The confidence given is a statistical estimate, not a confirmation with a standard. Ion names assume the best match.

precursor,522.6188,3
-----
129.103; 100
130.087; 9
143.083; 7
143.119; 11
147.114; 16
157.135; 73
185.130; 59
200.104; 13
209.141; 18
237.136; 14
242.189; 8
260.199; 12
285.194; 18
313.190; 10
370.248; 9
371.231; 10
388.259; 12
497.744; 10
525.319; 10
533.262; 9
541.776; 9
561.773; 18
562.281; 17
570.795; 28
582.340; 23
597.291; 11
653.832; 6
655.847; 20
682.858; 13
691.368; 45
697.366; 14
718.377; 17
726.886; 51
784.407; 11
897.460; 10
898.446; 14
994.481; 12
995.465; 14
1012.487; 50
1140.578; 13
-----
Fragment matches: 147.114: y1 | 260.199: y2 | 388.259: y3 | 525.319: y4 | 582.340: y5 | 697.366: y6 | 784.407: y7 | 898.446: y8 | 1012.487: y9 | 1140.578: y10 | 570.795: y10(2+) | 655.847: y12(2+) | 691.368: y13(2+) | 726.886: y14(2+) | 185.130: b2 | 313.190: b4 | 653.832: b13(2+) | 129.103: y1-18 | 130.087: y1-17 | 242.189: y2-18 | 370.248: y3-18 | 371.231: y3-17 | 994.481: y9-18 | 995.465: y9-17 | 497.744: y9-18(2+) | 562.281: y10-17(2+) | 682.858: y13-17(2+) | 718.377: y14-17(2+) | 157.135: a2 | 285.194: a4 | 143.083: AA internal | 200.104: AAG internal
Ranking:
1) IAAGIKNNSN[Deamidated]GHQLK | very strong
Molecular formula: C66H112N22O22
Theoretical neutral mass: 1564.8322 Da
Error: +1.5 ppm
Intensity explained: 88%
Precursor neutral mass: 1564.835 Da
Residues whose order the peaks leave open: none

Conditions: Peptides were generated by digestion with trypsin. The peptide ions were fragmented by HCD; the mass spectrometer was Orbitrap Exploris 480.